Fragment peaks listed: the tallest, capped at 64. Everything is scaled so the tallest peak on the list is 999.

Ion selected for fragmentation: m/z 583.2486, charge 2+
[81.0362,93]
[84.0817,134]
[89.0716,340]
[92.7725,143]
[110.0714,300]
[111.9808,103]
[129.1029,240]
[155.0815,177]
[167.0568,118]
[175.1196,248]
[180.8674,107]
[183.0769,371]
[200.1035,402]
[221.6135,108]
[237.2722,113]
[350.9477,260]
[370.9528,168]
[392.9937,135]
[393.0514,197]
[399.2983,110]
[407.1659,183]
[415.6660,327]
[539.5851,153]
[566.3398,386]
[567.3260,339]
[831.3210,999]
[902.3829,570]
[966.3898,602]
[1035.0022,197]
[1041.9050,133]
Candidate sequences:
#1 AQGGSDEQAM[+15.9949]R (0.60)
#2 other (0.40)
Peak annotations:
mz,ion
966.3898,y9
200.1035,b2
183.0769,b2-17
175.1196,y1

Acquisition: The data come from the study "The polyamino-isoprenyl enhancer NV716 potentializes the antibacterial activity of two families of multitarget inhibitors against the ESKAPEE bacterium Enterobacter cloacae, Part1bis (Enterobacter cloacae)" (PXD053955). Material from Enterobacter cloacae was analysed. Sample conditions: strain: ATCC 23355; material: cell lysate; extract: streptavidin enrichment of click-labelled proteins. Peptides were generated by digestion with trypsin. The mass spectrometer was Q Exactive Plus. Multiply charged fragments may be listed at their singly charged m/z, since the data were charge-deconvoluted.